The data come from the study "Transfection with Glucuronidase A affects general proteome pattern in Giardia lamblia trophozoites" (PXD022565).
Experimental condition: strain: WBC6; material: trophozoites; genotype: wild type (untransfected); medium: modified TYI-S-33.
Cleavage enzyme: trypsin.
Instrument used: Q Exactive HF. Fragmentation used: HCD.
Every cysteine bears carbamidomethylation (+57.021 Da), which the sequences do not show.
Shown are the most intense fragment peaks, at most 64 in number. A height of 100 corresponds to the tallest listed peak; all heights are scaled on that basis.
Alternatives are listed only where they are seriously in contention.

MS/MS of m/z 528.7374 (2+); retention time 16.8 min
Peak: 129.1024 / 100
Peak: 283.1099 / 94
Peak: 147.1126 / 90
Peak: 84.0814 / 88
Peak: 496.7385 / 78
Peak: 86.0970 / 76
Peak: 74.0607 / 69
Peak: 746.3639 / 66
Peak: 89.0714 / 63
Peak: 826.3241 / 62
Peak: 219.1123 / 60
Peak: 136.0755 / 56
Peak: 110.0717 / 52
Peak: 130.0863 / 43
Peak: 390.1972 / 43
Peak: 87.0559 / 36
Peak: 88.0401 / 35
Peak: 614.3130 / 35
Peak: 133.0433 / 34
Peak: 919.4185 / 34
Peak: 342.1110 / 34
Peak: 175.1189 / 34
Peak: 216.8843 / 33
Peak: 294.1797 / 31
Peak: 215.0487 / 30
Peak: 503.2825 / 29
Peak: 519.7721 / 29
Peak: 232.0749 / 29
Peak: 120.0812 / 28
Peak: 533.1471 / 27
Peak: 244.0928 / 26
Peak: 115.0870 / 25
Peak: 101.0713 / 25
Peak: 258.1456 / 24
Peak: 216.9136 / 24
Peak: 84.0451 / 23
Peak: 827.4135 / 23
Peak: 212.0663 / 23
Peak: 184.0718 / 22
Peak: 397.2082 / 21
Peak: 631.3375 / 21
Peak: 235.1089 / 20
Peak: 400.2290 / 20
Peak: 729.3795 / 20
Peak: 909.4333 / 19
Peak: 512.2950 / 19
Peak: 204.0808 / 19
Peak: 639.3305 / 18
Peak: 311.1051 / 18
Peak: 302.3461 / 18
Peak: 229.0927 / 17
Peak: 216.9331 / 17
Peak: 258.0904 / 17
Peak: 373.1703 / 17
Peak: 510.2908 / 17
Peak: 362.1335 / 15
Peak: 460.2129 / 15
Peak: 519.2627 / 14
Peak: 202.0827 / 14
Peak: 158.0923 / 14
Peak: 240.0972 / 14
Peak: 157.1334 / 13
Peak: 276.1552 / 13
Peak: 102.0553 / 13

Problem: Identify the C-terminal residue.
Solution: K, lysine.

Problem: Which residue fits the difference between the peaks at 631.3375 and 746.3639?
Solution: gap=115.0264; residue=aspartate (D); residue mass=115.0269

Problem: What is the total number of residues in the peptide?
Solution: Number of residues: 8.

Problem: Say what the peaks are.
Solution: y1 = 147.11 | y2 = 276.16 | y3 = 390.20 | y4 = 503.28 | y5 = 631.34 | y6 = 746.36 | y7 = 909.43 | b2 = 311.11 | y1-H2O = 129.10 | y1-NH3 = 130.09 | y2-H2O = 258.15 | y3-NH3 = 373.17 | y5-NH3 = 614.31 | b3-CH4SO = 362.13 | a2 = 283.11 | prec-CH4SO²⁺ = 496.74 | immonium E-H2O = 84.05 | immonium K-NH3 = 84.08 | immonium L/I = 86.10 | immonium N = 87.06 | immonium D = 88.04 | immonium Q = 101.07 | immonium E = 102.06 | immonium Y = 136.08

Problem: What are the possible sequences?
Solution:
1. M(ox)YDQLNEK (0.99)

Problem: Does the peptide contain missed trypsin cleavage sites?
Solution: No.

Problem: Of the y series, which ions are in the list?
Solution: y1, y2, y3, y4, y5, y6 and y7.

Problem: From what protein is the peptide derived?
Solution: Beta giardin (bg, A0A5S9MJR8), residues 146 to 153 (shared; other genes: 3).

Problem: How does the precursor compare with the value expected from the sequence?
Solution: The m/z should be 528.7370 in theory, so the error is +0.8 ppm.